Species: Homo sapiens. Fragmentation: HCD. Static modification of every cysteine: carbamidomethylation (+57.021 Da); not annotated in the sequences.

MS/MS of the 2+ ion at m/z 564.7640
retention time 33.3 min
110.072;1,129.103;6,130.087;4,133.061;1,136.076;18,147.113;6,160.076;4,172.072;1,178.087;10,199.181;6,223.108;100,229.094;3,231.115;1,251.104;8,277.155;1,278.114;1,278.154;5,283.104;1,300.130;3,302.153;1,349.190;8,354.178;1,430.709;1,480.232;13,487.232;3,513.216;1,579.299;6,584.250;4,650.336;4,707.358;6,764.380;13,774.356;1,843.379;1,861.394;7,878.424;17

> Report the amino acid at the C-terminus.
It is lysine (K).

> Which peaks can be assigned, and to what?
147.113 = y1; 278.154 = y2; 349.190 = y3; 480.232 = y4; 579.299 = y5; 650.336 = y6; 707.358 = y7; 764.380 = y8; 878.424 = y9; 251.104 = b2; 129.103 = y1-H2O; 130.087 = y1-NH3; 861.394 = y9-NH3; 223.108 = a2; 172.072 = int(NG); 229.094 = int(NGG); 231.115 = int(VM); 278.114 = int(YN); 300.130 = int(NGGA); 302.153 = int(AVM); 136.076 = Imm-Y

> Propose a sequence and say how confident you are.
SYNGGAVMAMK
Reliability: 99%

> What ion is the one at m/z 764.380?
The identity of the m/z 764.380 peak is y8: the last 8 residues (GGAVMAMK), charge 1+.

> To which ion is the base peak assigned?
That's a2 at m/z 223.108, in other words the first 2 residues (SY), charge 1+, minus CO.

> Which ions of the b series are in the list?
b2.

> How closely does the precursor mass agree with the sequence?
The error is +2.7 ppm relative to the theoretical m/z of 564.7625.